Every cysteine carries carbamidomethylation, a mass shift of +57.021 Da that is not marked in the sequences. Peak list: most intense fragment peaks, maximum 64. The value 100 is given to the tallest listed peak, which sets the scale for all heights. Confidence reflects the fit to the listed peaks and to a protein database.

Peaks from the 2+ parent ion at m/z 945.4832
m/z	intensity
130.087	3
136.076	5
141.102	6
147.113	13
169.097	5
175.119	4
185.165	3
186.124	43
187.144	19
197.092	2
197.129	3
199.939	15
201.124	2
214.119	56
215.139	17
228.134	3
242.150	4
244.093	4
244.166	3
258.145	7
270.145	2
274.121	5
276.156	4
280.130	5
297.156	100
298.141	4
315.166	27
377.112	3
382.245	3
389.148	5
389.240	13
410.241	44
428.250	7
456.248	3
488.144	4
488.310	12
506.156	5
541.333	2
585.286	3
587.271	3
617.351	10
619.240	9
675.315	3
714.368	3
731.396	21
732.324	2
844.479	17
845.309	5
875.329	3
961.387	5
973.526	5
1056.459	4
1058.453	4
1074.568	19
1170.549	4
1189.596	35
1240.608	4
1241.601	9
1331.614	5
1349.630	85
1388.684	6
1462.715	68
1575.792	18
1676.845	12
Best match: NVTIICDTELNEVLEK (99%)
Molecular formula: C80H136N20O30S | Monoisotopic mass: 1888.9452 Da | Mass error: +3.5 ppm | Bonds covered: 14 of 15 | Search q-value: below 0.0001 | Measured neutral mass: 1888.952 Da | Order not shown by the fragments: N1-V2
Peaks accounted for:
- b(3)-H2O, 297.156
- y(11), 1349.630
- y(12), 1462.715
- b(2), 214.119
- b(4)-H2O, 410.241
- a(2), 186.124
- y(10), 1189.596
- b(3), 315.166
- y(6), 731.396
- TI-CO internal, 187.144
- y(9), 1074.568
- y(13), 1575.792
- y(7), 844.479
- TI internal, 215.139
- y(3), 389.240
- y(1), 147.113
- y(4), 488.310
- y(14), 1676.845
- y(5), 617.351
- b(4), 428.250
- y(2)-H2O, 258.145
- y(11)-H2O, 1331.614
- y(8), 973.526
- ICD internal, 389.148
- IC internal, 274.121
- CDTE internal, 506.156
- y(2), 276.156
- b(3)-NH3, 298.141
- NE internal, 244.093
- LNEV internal, 456.248
- TI-H2O internal, 197.129
- y(1)-NH3, 130.087
- y(11)^2, 675.315
- LN internal, 228.134
- CDT internal, 377.112
- y(6)-NH3, 714.368
- b(2)-NH3, 197.092
- b(5), 541.333
- VT internal, 201.124

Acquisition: Sample details: organism: Treponema phagedenis; material: cell pellet. Digestion was done with trypsin. The data come from Q Exactive.